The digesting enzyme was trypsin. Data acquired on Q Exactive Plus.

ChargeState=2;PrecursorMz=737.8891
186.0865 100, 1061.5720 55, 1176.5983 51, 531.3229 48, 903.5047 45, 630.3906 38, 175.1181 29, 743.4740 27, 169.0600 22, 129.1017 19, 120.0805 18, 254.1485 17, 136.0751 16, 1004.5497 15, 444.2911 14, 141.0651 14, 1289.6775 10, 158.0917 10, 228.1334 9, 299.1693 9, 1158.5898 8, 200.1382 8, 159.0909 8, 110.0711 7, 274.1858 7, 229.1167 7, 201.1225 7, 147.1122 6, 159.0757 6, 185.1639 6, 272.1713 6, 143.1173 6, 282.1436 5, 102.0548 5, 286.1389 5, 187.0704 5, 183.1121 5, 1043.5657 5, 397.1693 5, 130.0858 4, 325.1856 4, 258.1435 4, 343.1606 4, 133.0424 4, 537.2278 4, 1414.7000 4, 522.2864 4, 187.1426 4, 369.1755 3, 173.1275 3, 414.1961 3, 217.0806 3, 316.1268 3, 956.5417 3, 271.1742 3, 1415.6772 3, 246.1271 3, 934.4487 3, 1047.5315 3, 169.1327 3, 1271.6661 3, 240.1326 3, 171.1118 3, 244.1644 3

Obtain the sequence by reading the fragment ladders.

Given a precursor m/z of 737.8891 and a charge of 2+, the neutral mass equals 1473.764 Da.

Start at 19.018 (water plus a proton) and follow the y series from the C-terminus:
y1 175.1181: +156.1003 = R
y2 274.1858: +99.0677 = V
y4 444.2911: +170.1053 = perhaps A + V, or G + L/I (order unknown)
y5 531.3229: +87.0318 = S
y6 630.3906: +99.0677 = V
y7 743.4740: +113.0834 = L/I
y8 903.5047: +160.0307 = C(+57.02)
y9 1004.5497: +101.0450 = T
y10 1061.5720: +57.0223 = G
y11 1176.5983: +115.0263 = D
y12 1289.6775: +113.0792 = L/I
Mass difference, last y ion to MH+: 185.09 = perhaps A + N, or G + Q (order unknown)

Series: b; read from: N-terminus; start: a proton (1.007):
b2 186.0865: +185.0792 = perhaps A + N, or G + Q (order unknown)
b3 299.1693: +113.0828 = L/I
b4 414.1961: +115.0268 = D

Together the steps give [gap 185.0792]LDGTC[Carbamidomethyl]LVS[gap 170.1053]VR, with each open stretch written as its mass. L is written for L/I.

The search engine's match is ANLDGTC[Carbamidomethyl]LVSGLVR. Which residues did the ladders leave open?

185.0792 = AN (calculated 185.080)
170.1053 = GL (calculated 170.106)
Peptide mass: 1473.761 Da (calculated).

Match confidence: 0.99
Identified fragments: immonium C(cam) (133.0424); int(GT-H2O) (141.0651); int(GL-CO) (143.1173); a2 (158.0917); int(GT) (159.0757); b2-NH3 (169.0600); int(GL) (171.1118); y1 (175.1181); b2 (186.0865); int(NL-CO) (200.1382); int(LD-CO) (201.1225); int(NL) (228.1334); int(LD) (229.1167); int(SGL-H2O) (240.1326); int(SGL) (258.1435); a3 (271.1742); y2 (274.1858); b3-NH3 (282.1436); int(LDG) (286.1389); b3 (299.1693); int(NLD) (343.1606); b4-NH3 (397.1693); b4 (414.1961); y4 (444.2911); y10-H2O 2+ (522.2864); y5 (531.3229); y6 (630.3906); y7 (743.4740); y8 (903.5047); y9 (1004.5497); y10-H2O (1043.5657); y10 (1061.5720); y11-H2O (1158.5898); y11 (1176.5983); y12-H2O (1271.6661); y12 (1289.6775)